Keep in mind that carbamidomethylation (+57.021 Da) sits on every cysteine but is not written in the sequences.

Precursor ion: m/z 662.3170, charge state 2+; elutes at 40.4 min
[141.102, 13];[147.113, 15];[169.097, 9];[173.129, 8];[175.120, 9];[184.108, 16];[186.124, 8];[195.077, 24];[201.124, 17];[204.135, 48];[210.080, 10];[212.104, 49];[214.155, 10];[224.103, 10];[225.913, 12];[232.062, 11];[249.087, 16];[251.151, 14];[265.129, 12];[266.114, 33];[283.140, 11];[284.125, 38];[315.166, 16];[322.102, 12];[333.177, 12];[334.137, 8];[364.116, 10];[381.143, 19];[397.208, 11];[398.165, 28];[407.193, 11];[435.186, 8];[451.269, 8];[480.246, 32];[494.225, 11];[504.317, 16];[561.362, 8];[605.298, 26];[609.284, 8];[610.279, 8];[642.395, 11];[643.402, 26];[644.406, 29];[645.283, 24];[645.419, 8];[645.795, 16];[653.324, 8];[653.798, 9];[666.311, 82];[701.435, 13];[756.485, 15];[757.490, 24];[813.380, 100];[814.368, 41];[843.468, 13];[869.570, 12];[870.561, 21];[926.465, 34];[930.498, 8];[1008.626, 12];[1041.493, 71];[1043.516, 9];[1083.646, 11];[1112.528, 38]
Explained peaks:
ion	m/z
y1	147.11
y2	204.14
y3	333.18
y4	480.25
y5	609.28
y6	666.31
y7	813.38
y7^2	407.19
y8	926.47
y9	1041.49
y10	1112.53
y11^2	605.30
b2	212.10
b3	283.14
b4	398.17
y2-H2O	186.12
y3-H2O	315.17
b2-NH3	195.08
b3-H2O	265.13
b3-NH3	266.11
b4-NH3	381.14
b5-NH3	494.23
a2	184.11
prec-NH3^2	653.80
internal-PA-CO	141.10
internal-PA	169.10
internal-PAD	284.13
internal-PADL	397.21
Candidates, best first:
1. NPADLFGEFEGK - 0.99
Modified residues: none
Formula: C60H86N14O20
Calculated monoisotopic mass: 1322.6143 Da
Mass error: +3.9 ppm
Bond coverage: 11 of 11
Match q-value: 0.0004

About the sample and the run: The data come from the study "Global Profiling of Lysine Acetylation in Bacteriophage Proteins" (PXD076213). The protease here was trypsin. Acquisition: HCD on Q Exactive HF.